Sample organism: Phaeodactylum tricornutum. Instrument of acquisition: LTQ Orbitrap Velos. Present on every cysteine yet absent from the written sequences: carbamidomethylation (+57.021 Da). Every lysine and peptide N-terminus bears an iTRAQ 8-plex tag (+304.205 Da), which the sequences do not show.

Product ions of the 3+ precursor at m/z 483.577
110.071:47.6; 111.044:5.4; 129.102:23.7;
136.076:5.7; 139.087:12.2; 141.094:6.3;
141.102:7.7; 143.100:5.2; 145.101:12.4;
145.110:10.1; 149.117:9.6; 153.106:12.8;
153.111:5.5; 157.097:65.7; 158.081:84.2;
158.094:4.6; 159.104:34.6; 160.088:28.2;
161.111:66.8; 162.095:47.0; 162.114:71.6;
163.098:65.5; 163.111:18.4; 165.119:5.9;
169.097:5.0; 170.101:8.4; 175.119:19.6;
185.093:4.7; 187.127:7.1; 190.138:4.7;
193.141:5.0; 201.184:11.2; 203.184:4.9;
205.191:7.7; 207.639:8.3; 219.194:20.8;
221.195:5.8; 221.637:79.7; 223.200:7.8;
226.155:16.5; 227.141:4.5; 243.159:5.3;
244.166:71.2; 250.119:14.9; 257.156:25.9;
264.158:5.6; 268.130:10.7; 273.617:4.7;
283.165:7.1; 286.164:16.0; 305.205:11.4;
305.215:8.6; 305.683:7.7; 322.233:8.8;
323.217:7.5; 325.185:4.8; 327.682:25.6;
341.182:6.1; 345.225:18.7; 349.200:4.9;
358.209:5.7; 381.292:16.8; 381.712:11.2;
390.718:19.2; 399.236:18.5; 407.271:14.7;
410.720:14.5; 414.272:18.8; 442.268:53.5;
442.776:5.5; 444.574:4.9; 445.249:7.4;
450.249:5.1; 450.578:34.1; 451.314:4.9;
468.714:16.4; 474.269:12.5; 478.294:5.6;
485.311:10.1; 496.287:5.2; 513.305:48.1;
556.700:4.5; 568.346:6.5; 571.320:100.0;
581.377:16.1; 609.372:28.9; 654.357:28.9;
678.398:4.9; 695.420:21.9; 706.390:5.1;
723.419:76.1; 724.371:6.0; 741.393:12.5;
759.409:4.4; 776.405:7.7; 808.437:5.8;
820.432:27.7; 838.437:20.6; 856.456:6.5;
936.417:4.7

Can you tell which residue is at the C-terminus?
R, arginine.

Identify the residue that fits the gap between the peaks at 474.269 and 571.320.
Between the peaks lies a gap of 97.051, matching proline (P), for which the residue mass is 97.053.

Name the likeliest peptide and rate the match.
HAPST[Phospho]PEGLR - almost certain

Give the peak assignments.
{"571.32": "y5+", "221.64": "b1++", "442.27": "b1+", "513.31": "b2+", "110.07": "imm(H)", "654.36": "y6-H3PO4+", "257.16": "b2++", "327.68": "y6-H3PO4++", "838.44": "y8-H3PO4+", "175.12": "y1+", "390.72": "b5-H3PO4++", "414.27": "a1+", "345.23": "y3+", "468.71": "y8++", "286.16": "y5++", "474.27": "y4+", "741.39": "y7-H3PO4+", "485.31": "a2+", "305.22": "tag ion", "305.68": "b3++", "349.20": "b4++", "936.42": "y8+", "158.09": "y1-NH3+"}